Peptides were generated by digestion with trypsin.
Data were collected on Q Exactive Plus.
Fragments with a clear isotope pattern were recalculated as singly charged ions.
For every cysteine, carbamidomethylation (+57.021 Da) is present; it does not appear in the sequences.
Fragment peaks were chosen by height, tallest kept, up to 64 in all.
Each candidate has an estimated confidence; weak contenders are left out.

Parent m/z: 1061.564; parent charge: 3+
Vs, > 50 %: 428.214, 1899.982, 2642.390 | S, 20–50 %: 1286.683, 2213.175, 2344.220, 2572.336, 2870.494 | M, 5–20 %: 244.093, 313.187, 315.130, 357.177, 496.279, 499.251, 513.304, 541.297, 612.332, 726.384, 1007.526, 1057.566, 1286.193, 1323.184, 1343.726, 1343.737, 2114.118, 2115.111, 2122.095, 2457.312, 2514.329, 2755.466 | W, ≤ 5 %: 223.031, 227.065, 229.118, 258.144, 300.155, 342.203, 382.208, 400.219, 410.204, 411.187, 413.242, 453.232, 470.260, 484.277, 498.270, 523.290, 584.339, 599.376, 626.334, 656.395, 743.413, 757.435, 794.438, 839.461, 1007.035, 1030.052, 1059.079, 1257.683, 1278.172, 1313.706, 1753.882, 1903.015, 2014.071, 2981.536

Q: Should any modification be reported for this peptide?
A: No, none.

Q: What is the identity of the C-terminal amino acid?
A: That is lysine (K).

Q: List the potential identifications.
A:
1) LAQDIAGGLMVTLPSEKDFRGPETGPLLEK, 0.99

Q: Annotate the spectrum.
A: 599.376 -> y5+, 656.395 -> y6+ +G, 1343.737 -> y12+, 1899.982 -> y17+, 1007.035 -> y18++ +L, 2114.118 -> y19+ +T, 1057.566 -> y19++, 2213.175 -> y20+ +V, 2344.220 -> y21+ +M, 2457.312 -> y22+ +L, 2514.329 -> y23+ +G, 2642.390 -> y25+ +AG, 2755.466 -> y26+ +I, 2870.494 -> y27+ +D, 313.187 -> b3+ +LAQ, 428.214 -> b4+ +D, 541.297 -> b5+ +I, 612.332 -> b6+ +A, 726.384 -> b8+ +GG, 839.461 -> b9+ +L, 258.144 -> y2-H2O+, 2981.536 -> y28-NH3+, 410.204 -> b4-H2O+, 411.187 -> b4-NH3+, 523.290 -> b5-H2O+, 400.219 -> a4+, 513.304 -> a5+, 584.339 -> a6+, 229.118 -> DI internal, 244.093 -> QD internal, 300.155 -> DIA internal, 315.130 -> AQD internal, 357.177 -> QDI internal

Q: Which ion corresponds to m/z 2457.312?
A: That peak, m/z 2457.312, is y22+: the last 22 residues (LMVTLPSEKDFRGPETGPLLEK), charge 1+.